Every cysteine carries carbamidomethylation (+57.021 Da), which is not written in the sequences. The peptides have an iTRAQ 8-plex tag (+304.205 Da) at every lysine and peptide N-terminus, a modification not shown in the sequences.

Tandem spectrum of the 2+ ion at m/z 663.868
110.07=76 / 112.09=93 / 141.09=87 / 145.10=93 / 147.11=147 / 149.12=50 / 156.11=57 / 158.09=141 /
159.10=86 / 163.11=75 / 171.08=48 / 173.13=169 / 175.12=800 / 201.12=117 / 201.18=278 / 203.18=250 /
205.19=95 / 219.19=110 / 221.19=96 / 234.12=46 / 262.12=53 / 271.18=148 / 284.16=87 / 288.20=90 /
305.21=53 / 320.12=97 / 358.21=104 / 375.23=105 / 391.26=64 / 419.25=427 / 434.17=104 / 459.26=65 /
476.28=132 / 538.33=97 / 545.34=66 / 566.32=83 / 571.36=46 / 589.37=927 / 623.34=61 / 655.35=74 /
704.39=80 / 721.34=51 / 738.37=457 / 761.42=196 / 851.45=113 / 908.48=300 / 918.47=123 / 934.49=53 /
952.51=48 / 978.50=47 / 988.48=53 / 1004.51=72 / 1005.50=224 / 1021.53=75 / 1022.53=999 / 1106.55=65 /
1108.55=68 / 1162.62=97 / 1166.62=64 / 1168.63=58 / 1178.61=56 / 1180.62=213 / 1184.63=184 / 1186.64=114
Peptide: NFGDLTSIR, probability 0.99
PTMs: only the fixed ones; Theoretical neutral mass: 1325.7246 Da; Share of listed intensity explained: 65%; Bond coverage: 8 of 8; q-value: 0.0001; Precursor neutral mass: 1325.721 Da; Order not shown by the fragments: none
Identified fragments: y1 at 175.12; y2 at 288.20; y3 at 375.23; y4 at 476.28; y5 at 589.37; y6 at 704.39; y7 at 761.42; y8 at 908.48; b1 at 419.25; b2 at 566.32; b3 at 623.34; b4 at 738.37; b5 at 851.45; b6 at 952.51; y1-NH3 at 158.09; y2-NH3 at 271.18; y3-NH3 at 358.21; y4-NH3 at 459.26; y5-H2O at 571.36; b4-NH3 at 721.34; b6-H2O at 934.49; b7-H2O at 1021.53; b7-NH3 at 1022.53; a1 at 391.26; a2 at 538.33; precursor-NH3++ at 655.35; internal SI-CO at 173.13; internal SI at 201.12; internal FGD at 320.12; Imm-R-NH3 at 112.09

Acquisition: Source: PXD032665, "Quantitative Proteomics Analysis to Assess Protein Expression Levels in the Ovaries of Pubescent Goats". The sample originates from Capra hircus. Sample conditions: strain: Anhui white goat; material: ovary; itraq mix: prepubertal and pubertal ovaries. Cleaved with trypsin. Analysis was carried out on Q Exactive HF.